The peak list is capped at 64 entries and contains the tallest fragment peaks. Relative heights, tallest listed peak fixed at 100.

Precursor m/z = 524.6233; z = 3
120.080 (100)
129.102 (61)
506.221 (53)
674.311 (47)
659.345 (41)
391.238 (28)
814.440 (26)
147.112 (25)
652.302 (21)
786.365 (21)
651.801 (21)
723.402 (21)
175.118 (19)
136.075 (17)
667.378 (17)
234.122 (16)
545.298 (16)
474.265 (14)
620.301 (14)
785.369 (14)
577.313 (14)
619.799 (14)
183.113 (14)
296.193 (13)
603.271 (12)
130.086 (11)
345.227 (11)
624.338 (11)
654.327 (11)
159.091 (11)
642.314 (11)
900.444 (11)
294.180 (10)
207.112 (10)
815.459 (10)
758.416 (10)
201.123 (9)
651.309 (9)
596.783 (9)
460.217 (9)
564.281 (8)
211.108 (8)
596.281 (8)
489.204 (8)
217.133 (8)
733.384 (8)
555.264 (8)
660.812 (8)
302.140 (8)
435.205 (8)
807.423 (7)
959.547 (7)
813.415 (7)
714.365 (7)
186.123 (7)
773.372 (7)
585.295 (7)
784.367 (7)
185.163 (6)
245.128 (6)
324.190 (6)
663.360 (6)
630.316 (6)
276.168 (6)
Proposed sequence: LAKPDAAFVNAEVAR, probability 99%
PTMs: none | Chemical formula: C70H114N20O21 | Monoisotopic mass: 1570.8467 Da | Precursor error: +0.8 ppm | Matched intensity: 29% | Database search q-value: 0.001 | Species: Caenorhabditis elegans
Interpreted peaks: {"imm F": 120.080, "y1": 175.118, "b3-NH3": 296.193, "y3": 345.227, "y4": 474.265, "y5": 545.298, "y12++": 630.316, "y6-NH3": 642.314, "y6": 659.345, "b7": 667.378, "y7": 758.416, "b8": 814.440}

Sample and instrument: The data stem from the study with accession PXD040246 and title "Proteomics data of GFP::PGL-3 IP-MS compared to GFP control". Sampled organism(s): Caenorhabditis elegans. Sample details: material: embryos; treatment: heat stress (26 °C); extract: GFP-Trap immunoprecipitation. The proteins underwent trypsin digestion. Acquired on Orbitrap Exploris 480 with HCD.